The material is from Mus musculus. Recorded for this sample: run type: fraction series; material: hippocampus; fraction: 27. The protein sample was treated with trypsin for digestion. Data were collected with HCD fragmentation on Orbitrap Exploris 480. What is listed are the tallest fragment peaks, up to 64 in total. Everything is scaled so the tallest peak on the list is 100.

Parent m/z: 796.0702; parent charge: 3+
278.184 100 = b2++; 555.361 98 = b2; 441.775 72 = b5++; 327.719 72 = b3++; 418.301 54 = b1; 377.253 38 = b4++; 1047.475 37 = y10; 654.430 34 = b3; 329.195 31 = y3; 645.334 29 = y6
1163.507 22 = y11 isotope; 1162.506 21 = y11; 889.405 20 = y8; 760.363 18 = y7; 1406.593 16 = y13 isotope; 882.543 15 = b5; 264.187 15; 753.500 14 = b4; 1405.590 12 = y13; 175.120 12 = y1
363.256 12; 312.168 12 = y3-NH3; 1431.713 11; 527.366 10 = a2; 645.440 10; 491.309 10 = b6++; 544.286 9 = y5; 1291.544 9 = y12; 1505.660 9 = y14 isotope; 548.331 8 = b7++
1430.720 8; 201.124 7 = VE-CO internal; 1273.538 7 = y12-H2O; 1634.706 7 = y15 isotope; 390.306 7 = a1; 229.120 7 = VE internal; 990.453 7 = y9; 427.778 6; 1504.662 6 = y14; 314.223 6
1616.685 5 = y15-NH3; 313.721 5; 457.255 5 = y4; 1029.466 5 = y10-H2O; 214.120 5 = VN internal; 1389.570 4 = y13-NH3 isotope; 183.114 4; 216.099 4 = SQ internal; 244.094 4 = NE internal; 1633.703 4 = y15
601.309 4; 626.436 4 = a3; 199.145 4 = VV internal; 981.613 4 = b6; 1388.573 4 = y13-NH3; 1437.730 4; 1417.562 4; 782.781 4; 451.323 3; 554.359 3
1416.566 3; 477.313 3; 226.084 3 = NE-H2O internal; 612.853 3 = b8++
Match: [+304.2071]-LHVVEVNEDGTEDTSQPGR (confidence 99%)
PTMs: a TMTpro tag on the N-terminus; Theoretical neutral mass: 2385.1733 Da; Mass error: +6.5 ppm; Cleavages seen: 17 of 18; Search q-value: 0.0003; Precursor neutral mass: 2385.189 Da; Order not fixed by the main ion series: P17-G18